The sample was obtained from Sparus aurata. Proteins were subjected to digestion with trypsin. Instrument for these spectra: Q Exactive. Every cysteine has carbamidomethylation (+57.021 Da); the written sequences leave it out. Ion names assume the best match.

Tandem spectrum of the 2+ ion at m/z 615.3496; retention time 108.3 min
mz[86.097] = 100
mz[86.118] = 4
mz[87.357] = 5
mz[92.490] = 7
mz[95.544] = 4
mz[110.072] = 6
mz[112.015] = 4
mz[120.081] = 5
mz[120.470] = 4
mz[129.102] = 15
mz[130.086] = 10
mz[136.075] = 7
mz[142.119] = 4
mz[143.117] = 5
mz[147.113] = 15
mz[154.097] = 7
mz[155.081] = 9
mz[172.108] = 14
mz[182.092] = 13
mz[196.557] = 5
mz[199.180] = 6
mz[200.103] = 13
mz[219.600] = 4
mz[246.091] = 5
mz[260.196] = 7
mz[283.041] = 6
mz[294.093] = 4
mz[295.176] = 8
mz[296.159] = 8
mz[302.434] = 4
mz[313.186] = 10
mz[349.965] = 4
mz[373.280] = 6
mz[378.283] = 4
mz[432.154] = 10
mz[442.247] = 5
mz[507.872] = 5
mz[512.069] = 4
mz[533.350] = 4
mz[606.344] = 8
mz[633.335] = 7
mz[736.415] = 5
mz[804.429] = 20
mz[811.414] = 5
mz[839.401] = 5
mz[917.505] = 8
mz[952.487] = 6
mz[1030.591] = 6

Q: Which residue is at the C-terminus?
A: K, lysine.

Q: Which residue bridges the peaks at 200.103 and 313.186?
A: A gap of 113.083 fits leucine or isoleucine (L/I), residue mass 113.084.

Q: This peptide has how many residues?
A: Residues: 11.

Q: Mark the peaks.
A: y1 (147.113), y2 (260.196), y3 (373.280), y7 (804.429), y8 (917.505), y9 (1030.591), b2 (200.103), b3 (313.186), y1-H2O (129.102), y1-NH3 (130.086), b2-H2O (182.092), b3-H2O (295.176), b3-NH3 (296.159), b8-H2O (839.401), b9-H2O (952.487), a2 (172.108), p-H2O^2 (606.344), internal NM (246.091), internal NMGE (432.154), imm(L/I) (86.097)

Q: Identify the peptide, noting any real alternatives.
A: QALINMGEILK
Chance of being right: 0.99